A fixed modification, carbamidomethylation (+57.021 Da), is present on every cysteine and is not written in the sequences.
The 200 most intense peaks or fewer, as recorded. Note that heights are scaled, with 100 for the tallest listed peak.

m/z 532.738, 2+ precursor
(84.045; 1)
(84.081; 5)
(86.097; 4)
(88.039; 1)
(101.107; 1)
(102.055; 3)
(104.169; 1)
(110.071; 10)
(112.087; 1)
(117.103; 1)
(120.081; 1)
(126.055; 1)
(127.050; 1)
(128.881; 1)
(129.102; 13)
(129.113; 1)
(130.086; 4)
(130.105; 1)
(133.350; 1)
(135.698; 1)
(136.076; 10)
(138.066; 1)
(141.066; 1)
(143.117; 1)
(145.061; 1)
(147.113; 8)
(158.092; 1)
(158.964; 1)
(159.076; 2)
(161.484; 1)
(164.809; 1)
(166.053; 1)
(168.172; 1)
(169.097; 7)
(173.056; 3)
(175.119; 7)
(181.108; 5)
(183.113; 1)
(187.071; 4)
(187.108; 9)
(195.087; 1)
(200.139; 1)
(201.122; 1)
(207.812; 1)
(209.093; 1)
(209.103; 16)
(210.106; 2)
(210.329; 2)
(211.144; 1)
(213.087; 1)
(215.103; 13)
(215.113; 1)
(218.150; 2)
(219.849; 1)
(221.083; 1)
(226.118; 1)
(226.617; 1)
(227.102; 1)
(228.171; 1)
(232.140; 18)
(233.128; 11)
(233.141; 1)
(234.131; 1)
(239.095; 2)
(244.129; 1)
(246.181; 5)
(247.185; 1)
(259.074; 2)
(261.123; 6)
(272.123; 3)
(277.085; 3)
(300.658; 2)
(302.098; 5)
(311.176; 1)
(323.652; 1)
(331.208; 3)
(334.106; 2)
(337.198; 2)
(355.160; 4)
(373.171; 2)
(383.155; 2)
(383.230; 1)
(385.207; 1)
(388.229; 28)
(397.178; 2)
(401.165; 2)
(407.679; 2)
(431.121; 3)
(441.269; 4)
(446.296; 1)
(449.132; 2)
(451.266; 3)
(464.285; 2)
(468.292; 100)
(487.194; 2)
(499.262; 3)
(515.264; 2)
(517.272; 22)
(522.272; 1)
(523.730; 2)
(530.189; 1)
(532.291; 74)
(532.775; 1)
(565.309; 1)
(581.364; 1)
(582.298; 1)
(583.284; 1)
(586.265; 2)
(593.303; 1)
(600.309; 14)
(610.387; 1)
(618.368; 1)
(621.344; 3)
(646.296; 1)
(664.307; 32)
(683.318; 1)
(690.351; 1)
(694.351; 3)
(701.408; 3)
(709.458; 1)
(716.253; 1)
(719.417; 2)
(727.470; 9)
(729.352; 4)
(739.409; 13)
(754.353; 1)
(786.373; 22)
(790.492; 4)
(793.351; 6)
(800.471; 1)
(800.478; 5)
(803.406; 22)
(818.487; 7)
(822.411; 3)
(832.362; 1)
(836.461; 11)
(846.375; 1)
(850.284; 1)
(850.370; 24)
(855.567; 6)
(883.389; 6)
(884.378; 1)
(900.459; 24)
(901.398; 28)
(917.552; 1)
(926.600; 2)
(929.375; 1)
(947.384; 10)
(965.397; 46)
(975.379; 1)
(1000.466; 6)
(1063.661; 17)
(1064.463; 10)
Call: VDGEM(ox)EGVGR (99%)
Modified residues: oxidation on M5; Calculated monoisotopic mass: 1063.4604 Da; Share of listed intensity explained: 39%; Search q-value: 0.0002; Protein: Putative subtilase family protein (NCAV_0189, A0A2K5AP55); Protein positions: 1232-1241; Observed mass: 1063.461 Da
Fragment assignments: y1 = 175.119, y2 = 232.140, y3 = 331.208, y4 = 388.229, y5 = 517.272, y6 = 664.307, y7 = 793.351, y7^2 = 397.178, y8 = 850.370, y9 = 965.397, b2 = 215.103, b3 = 272.123, b4 = 401.165, y1-NH3 = 158.092, y2-NH3 = 215.113, y5-H2O = 499.262, y6-CH4SO = 600.309, y6-H2O = 646.296, y6-H2O^2 = 323.652, y7-CH4SO = 729.352, y8-CH4SO = 786.373, y8-H2O = 832.362, y9-CH4SO = 901.398, y9-H2O = 947.384, b4-H2O = 383.155, b5-H2O = 530.189, b7-H2O = 716.253, a2 = 187.108, a3 = 244.129, a4 = 373.171, p-H2O^2 = 523.730, p = 1064.463, internal-DGE = 302.098, internal-GEM(ox) = 334.106, internal-DGEM(ox) = 449.132, immonium E-H2O = 84.045, immonium D = 88.039, immonium E = 102.055, immonium R-NH3 = 112.087, immonium R = 129.113

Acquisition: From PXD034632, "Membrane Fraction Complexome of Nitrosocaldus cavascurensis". Source species: Candidatus Nitrosocaldus cavascurensis. Protease used: trypsin. Instrument for these spectra: Q Exactive HF. Charge deconvolution was applied to those fragments whose charge was readable.